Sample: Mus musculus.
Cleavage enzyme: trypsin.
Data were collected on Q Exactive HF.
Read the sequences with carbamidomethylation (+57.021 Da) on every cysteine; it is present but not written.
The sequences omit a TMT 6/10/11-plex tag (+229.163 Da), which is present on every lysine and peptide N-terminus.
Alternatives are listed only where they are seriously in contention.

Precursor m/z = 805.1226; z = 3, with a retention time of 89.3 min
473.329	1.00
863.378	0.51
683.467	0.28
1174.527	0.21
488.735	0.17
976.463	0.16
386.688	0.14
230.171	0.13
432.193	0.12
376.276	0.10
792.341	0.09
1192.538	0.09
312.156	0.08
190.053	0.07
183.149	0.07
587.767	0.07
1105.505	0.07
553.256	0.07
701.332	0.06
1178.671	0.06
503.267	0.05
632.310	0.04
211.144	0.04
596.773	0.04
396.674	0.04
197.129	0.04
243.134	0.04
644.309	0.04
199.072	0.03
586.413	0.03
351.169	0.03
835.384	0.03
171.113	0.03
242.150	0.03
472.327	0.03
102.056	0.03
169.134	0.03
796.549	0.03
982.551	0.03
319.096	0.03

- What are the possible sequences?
  1) GTDECAIESIAVAAIPIPK, probability 99%

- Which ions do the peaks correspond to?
  102.056 imm(E), 171.113 internal AV, 183.149 internal IP-CO, 211.144 internal IP, 230.171 whole tag, 242.150 internal AVA, 243.134 internal IE, 376.276 y1, 473.329 y2, 503.267 b3, 586.413 y3, 632.310 b4, 683.467 y4, 792.341 b5, 796.549 y5, 835.384 a6, 863.378 b6, 976.463 b7, 1105.505 b8, 1174.527 b9-H2O, 1192.538 b9